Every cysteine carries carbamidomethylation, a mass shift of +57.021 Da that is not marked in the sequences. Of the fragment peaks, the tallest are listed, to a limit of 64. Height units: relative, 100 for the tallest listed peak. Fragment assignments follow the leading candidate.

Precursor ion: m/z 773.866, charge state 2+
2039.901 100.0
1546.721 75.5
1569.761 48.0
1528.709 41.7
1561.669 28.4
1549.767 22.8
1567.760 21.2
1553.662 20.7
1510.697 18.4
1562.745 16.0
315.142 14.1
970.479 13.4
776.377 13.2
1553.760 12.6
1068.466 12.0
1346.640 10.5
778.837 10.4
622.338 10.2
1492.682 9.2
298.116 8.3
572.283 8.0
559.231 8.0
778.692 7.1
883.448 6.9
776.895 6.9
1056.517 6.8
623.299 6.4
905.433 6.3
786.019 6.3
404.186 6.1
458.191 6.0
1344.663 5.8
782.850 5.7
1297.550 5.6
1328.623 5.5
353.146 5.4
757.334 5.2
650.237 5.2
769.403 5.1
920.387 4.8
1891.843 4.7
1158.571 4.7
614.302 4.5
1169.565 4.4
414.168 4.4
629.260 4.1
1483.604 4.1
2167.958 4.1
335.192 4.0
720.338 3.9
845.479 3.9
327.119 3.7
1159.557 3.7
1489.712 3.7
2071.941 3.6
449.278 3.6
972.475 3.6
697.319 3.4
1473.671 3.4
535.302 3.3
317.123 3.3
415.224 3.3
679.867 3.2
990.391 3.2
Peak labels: {"335.192": "y3", "535.302": "y5", "622.338": "y6", "769.403": "y7", "883.448": "y8", "970.479": "y9", "623.299": "y12(2+)", "1346.640": "y13", "1328.623": "y13-H2O", "458.191": "b5-H2O", "559.231": "b6-H2O", "1546.721": "p"}
Best match: EATSSTSNFSSLTSK
P(correct): 90%
Runners-up: none
Modified residues: none
Theoretical neutral mass: 1545.7158 Da
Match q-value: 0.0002
Protein's organism: Mus musculus
Precursor neutral mass: 1545.717 Da

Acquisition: In terms of species, the sample is from Mus musculus. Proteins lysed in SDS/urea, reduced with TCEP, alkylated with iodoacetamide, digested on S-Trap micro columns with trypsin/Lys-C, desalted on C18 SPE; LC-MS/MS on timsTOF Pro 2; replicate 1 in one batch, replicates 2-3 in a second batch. The enzyme used for digestion was trypsin. For these measurements the instrument was timsTOF Pro 2. Charge deconvolution was applied to those fragments whose charge was readable.